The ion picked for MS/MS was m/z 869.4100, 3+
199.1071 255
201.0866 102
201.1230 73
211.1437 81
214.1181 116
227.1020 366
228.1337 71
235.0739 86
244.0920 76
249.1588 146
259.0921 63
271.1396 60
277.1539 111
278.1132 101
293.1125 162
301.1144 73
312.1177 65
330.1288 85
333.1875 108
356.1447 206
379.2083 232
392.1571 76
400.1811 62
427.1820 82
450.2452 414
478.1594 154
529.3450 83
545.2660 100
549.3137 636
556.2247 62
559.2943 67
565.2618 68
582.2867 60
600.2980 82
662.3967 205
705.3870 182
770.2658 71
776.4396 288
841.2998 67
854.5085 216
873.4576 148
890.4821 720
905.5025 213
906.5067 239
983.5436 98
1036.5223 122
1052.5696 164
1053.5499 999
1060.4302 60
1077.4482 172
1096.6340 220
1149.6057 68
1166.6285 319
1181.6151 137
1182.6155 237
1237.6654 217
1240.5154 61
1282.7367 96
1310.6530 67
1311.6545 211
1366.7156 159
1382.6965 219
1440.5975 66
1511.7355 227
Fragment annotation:
| m/z | ion |
|---|---|
| 201.0866 | int. EA |
| 201.1230 | int. SI |
| 214.1181 | b2 |
| 228.1337 | int. NI |
| 235.0739 | int. SM(ox) |
| 244.0920 | int. NE |
| 249.1588 | int. LY-CO |
| 271.1396 | b3 |
| 277.1539 | int. LY |
| 278.1132 | int. YN |
| 293.1125 | int. EY |
| 301.1144 | int. NGE |
| 379.2083 | y3 |
| 392.1571 | int. YNN |
| 400.1811 | b4 |
| 450.2452 | y4 |
| 478.1594 | int. SM(ox)NE |
| 549.3137 | y5 |
| 582.2867 | b6-H2O |
| 600.2980 | b6 |
| 662.3967 | y6 |
| 776.4396 | y7 |
| 873.4576 | y8-NH3 |
| 890.4821 | y8 |
| 1036.5223 | y9-NH3 |
| 1053.5499 | y9 |
| 1060.4302 | b10-NH3 |
| 1077.4482 | b10 |
| 1149.6057 | y10-NH3 |
| 1166.6285 | y10 |
| 1237.6654 | y11 |
| 1240.5154 | b11 |
| 1366.7156 | y12 |
| 1440.5975 | b13 |
Peptide matches:
1. VNGESISM(ox)NEYEALYNNIVAGFR | 99%
Modified residues: oxidation on M8; Chemical formula: C113H172N30O39S; Calculated mass: 2605.2119 Da; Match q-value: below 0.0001; Order not fixed by the main ion series: V1-N2, S5-I6, S7-E10, G21-R23
Likely co-fragmented peptide: LPVM(ox)SVLEPLDAVALR (2+), giving b2 211.1437, y5 529.3450, y8 854.5085, y9 983.5436, y10 1096.6340, y12 1282.7367

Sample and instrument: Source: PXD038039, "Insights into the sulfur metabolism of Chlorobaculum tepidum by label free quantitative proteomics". Organism: Chlorobaculum tepidum TLS. Digestion enzyme: trypsin. The data were collected using HCD fragmentation.